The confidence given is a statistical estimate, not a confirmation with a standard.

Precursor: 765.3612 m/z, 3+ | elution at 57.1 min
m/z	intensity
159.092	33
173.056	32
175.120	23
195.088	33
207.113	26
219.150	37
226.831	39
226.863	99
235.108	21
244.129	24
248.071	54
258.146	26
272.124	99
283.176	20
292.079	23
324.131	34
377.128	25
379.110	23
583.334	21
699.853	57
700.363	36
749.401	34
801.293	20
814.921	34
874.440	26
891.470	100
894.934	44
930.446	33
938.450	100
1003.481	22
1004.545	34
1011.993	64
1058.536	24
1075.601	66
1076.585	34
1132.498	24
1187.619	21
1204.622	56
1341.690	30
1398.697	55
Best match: GDVFSC[+57.0215]MVGHEALPRDFTQK
Match confidence: confident, 99%
Alternatives: none close
Modifications: carbamidomethylation on C6 | Calculated mass: 2293.0620 Da | Precursor mass error: -0.1 ppm | Cleavages seen: 12 of 19 | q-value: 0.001
Fragment matches: y7+ at 891.470, y8+ at 1004.545, y9+ at 1075.601, y10+ at 1204.622, y11+ at 1341.690, y12+ at 1398.697, y12++ at 699.853, y13++ at 749.401, y14++ at 814.921, y15++ at 894.934, y16++ at 938.450, y17++ at 1011.993, b2+ at 173.056, b3+ at 272.124, y2-NH3+ at 258.146, y7-NH3+ at 874.440, y10-NH3+ at 1187.619, y17-NH3++ at 1003.481, a3+ at 244.129, internal GH at 195.088, internal FS-CO at 207.113, internal FS at 235.108, internal SC[+57.0215] at 248.071, internal C[+57.0215]M at 292.079, internal GHE at 324.131, internal SC[+57.0215]M at 379.110

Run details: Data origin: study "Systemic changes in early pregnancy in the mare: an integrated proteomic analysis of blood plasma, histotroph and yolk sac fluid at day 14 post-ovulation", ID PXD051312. Organism: Equus caballus. The sample: health: non-pregnant; time: day 14 post-ovulation. Digestion enzyme: trypsin. The fragments were produced by HCD.